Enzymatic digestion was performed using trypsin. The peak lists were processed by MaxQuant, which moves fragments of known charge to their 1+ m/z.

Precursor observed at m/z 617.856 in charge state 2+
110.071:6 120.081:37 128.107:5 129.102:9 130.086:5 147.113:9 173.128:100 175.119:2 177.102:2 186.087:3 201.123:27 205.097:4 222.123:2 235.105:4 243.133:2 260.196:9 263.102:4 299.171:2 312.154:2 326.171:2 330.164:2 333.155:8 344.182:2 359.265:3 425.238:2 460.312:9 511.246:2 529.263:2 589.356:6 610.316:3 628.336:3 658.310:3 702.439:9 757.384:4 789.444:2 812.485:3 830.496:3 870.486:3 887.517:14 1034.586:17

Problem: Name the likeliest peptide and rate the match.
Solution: TVFGQLETVLK
Certainty: 99%
Other contenders: -

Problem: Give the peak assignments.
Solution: 147.113 y1, 260.196 y2, 359.265 y3, 460.312 y4, 589.356 y5, 702.439 y6, 830.496 y7, 887.517 y8, 1034.586 y9, 201.123 b2, 129.102 y1-H2O, 130.086 y1-NH3, 812.485 y7-H2O, 870.486 y8-NH3, 757.384 b7-H2O, 173.128 a2, 177.102 internal FG-CO, 186.087 internal GQ, 205.097 internal FG, 243.133 internal LE, 299.171 internal GQL, 312.154 internal ETV-H2O, 326.171 internal LET-H2O, 330.164 internal ETV, 333.155 internal FGQ, 344.182 internal LET, 120.081 imm. F

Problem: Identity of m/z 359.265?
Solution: The peak at m/z 359.265 belongs to y3, i.e. the last 3 residues (VLK), charge 1+.

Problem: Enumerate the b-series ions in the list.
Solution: b2.

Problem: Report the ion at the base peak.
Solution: The m/z 173.128 peak is a2, meaning the first 2 residues (TV), charge 1+, minus CO.